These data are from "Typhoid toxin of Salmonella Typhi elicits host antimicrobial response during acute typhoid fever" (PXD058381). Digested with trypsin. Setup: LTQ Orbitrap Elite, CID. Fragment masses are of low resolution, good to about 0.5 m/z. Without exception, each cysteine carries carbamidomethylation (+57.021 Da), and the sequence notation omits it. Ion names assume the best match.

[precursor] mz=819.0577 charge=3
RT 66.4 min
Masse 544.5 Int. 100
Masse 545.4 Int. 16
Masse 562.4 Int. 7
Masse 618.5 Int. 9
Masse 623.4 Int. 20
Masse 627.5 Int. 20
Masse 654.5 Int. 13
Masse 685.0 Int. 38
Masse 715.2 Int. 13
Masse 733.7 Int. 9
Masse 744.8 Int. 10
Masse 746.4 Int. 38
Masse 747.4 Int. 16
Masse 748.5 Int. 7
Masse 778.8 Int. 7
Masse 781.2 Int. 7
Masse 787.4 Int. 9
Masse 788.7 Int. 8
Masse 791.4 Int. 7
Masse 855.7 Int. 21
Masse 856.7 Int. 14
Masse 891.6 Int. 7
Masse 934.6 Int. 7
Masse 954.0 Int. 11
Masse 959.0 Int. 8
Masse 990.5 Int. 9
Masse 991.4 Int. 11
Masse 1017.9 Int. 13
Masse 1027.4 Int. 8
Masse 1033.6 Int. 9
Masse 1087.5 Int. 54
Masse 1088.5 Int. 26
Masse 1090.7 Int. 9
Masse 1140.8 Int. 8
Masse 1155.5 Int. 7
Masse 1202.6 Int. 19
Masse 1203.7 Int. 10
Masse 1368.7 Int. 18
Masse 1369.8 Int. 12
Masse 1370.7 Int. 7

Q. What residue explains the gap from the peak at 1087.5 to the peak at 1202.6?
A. Observed difference: 115.1. Matching residue: aspartate (D). Residue mass: 115.0.

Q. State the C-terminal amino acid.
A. Lysine, K.

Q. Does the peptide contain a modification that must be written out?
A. Modifications to report: none.

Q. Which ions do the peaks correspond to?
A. 990.5 [y8] | 1087.5 [y9] | 544.5 [y9++] | 1202.6 [y10] | 715.2 [y12++] | 855.7 [y15++] | 746.4 [b6] | 1027.4 [b9] | 627.5 [b11++] | 1368.7 [b12] | 685.0 [b12++] | 733.7 [b13++] | 1090.7 [b19++] | 1155.5 [b20++] | 618.5 [b11-H2O++] | 747.4 [b6 isotope] | 1088.5 [y9 isotope] | 1203.7 [y10 isotope] | 1369.8 [b12 isotope]

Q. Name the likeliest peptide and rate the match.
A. RCADDQPPSILDPPDQVQFEK 99%

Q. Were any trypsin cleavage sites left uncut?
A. 1 left uncut: after R1.